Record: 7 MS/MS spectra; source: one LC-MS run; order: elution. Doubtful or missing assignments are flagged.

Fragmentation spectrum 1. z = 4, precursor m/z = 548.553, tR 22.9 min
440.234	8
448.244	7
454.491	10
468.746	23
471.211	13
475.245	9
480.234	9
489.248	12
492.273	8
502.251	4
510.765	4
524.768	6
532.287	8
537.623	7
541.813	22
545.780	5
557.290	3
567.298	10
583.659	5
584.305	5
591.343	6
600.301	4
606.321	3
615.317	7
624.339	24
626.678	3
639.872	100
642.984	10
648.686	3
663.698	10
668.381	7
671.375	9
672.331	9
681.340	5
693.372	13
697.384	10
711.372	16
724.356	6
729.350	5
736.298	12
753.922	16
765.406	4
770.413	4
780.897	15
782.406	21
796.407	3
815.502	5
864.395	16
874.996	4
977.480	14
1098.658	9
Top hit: LAEEGK[Carbamidomethyl]LDPVVGRQPQIER (tentative); else [Carbamidomethyl]-LAEEGKLDPVVGRQPQIER (speculative); else LAE[Carbamidomethyl]EGKLDPVVGRQPQIER (speculative); else LAEE[Carbamidomethyl]GKLDPVVGRQPQIER (speculative)
Localization is not certain.
Neutral mass: 2190.183 Da
Peak annotations (first sequence): y6 770.413; y8^2 492.273; y9^2 541.813; y10^2 591.343; y11^2 639.872; y12^2 697.384; y13^2 753.922; y15^2 874.996; y15^3 583.659; y16^3 626.678; y18^3 693.372; y5-18 624.339

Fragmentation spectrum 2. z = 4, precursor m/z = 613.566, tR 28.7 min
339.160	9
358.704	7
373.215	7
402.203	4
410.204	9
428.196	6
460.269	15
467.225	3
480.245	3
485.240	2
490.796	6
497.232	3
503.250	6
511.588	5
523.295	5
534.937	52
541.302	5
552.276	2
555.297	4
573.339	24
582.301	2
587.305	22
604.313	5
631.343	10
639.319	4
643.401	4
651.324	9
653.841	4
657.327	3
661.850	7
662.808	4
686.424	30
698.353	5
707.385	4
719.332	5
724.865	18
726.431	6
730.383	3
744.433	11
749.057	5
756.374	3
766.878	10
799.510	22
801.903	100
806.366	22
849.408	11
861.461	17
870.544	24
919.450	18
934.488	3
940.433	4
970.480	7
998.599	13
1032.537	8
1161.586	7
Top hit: TGDKTKIPGFEE[Carbamidomethyl]VMPGLNFGTR (speculative); else TGDKTKIPGFE[Carbamidomethyl]EVMPGLNFGTR (speculative)
Localization is not certain.
Neutral mass: 2450.235 Da
Peak annotations (first sequence): y6 707.385; y8 861.461; y11^2 639.319; b4 402.203; b5 503.250; b6 631.343; b7 744.433; b10^2 523.295; b13^2 730.383; b16^3 582.301; b5-18 485.240; b7-18 726.431

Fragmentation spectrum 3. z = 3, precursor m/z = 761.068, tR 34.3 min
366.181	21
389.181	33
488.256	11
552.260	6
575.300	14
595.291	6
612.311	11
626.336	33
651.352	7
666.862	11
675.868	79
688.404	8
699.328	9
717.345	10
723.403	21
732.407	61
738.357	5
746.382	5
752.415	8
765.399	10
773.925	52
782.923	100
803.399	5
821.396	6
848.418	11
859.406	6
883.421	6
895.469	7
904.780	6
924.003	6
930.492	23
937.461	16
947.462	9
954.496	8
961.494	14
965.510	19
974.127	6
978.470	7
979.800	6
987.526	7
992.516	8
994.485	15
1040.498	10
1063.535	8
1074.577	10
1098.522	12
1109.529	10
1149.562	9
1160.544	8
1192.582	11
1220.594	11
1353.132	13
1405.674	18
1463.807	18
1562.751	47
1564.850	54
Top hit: HTEALFGRPEIVITPQGTIDS (good)
Molecular formula: C101H161N27O33
Neutral mass: 2280.182 Da
Peak annotations: y7 717.345; b11^2 626.336; b12^2 675.868; b13 1463.807; b13^2 732.407; b14 1564.850; b14^2 782.923; b16^2 895.469; b17^2 924.003; y7-18 699.328; b7-18 738.357; b12-18^2 666.862; b13-18^2 723.403; b14-18^2 773.925; b18-18^2 965.510

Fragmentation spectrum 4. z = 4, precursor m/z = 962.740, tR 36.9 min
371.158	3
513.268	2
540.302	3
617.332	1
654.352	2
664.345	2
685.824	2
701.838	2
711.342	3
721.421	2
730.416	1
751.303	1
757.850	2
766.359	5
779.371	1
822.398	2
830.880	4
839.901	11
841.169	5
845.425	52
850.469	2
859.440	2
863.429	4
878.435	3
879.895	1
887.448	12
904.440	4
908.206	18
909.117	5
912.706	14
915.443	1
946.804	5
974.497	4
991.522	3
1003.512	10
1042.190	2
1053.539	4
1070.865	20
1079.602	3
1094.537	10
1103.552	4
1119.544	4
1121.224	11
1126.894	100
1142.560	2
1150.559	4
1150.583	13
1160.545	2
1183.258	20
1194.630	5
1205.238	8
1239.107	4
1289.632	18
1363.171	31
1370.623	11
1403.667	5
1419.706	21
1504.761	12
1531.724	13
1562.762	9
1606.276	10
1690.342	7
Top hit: ISTPAPASDGLLFTE[Methyl]QDRPNGQAC[Carbamidomethyl]LDTKEFNILSK (speculative); else ISTPAPASDGLLFTEQDR[Methyl]PNGQAC[Carbamidomethyl]LDTKEFNILSK (speculative)
Localization is not certain.
Neutral mass: 3846.931 Da
Peak annotations (first sequence): y6 721.421; y7 850.469; y9 1079.602; y9^2 540.302; y10 1194.630; y11^2 654.352; y19^2 1103.552; y21^2 1239.107; y22^2 1289.632; y23^2 1363.171; y23^3 909.117; y24^2 1419.706; y24^3 946.804; y26^2 1504.761; y26^3 1003.512; y28^3 1070.865; y29^3 1094.537; y30^3 1126.894; y31^3 1150.583; y32^4 887.448; y33^4 912.706; b9-18 822.398; internal-PASD 371.158

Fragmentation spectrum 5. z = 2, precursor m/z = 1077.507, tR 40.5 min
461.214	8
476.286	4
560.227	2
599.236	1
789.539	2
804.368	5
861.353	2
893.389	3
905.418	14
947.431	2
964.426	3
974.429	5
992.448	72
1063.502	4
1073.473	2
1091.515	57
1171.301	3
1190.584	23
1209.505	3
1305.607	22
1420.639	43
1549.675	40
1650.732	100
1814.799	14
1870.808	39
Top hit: GILGYTEDDVVSTD[Dehydrated]FVGDNR (fair)
Neutral mass: 2152.999 Da
Peak annotations: y4 461.214; y7 804.368; y8 905.418; y9 992.448; y10 1091.515; y11 1190.584; y12 1305.607; y13 1420.639; y14 1549.675; y15 1650.732; y17 1870.808; b9 964.426; b10 1063.502; y9-18 974.429

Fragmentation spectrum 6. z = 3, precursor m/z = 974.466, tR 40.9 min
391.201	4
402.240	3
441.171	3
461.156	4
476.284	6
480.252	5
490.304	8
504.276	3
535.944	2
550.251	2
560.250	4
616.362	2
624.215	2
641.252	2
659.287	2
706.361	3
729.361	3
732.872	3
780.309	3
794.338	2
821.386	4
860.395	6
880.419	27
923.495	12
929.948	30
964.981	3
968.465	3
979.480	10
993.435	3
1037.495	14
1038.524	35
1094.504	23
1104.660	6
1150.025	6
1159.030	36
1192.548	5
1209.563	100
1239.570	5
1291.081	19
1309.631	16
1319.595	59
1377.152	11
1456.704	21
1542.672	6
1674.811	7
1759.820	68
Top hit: GILGYTEDDVVSTDFVGDN[Deamidated]RSSIFDAK (firm)
Molecular formula: C127H193N31O48
Neutral mass: 2920.376 Da
Peak annotations: y4 480.252; y8 923.495; y9 1038.524; y12 1309.631; y13 1456.704; y16 1759.820; y16^2 880.419; y17^2 929.948; y18^2 979.480; y20^2 1094.504; y21^2 1159.030; y22^2 1209.563; y23^2 1291.081; y24^2 1319.595; b5 504.276; y11-18 1192.548; y21-18^2 1150.025; a5 476.284; precursor-18^3 968.465

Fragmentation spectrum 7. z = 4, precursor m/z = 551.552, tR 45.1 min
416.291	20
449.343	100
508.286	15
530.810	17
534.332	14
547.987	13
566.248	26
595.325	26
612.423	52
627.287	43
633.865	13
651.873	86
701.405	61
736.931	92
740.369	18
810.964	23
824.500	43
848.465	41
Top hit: GGSPGDLFAVIEVIPDPVLKR with an aluminium ion in place of three protons (+23.958 Da); the site is not settled (tentative)
Neutral mass: 2202.179 Da
Peak annotations: y3 416.291; y5 612.423; y7 848.465; y9^2 530.810; y10^2 595.325; y11^2 651.873; y12^2 701.405; y13^2 736.931; b7-18 566.248

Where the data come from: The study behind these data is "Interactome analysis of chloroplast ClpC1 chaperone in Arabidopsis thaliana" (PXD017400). The sample was taken from Arabidopsis thaliana. Experimental condition: material: rosette leaf, StrepTactin affinity eluate. Enzymatic digestion was performed using trypsin. The measurements were made on Q Exactive.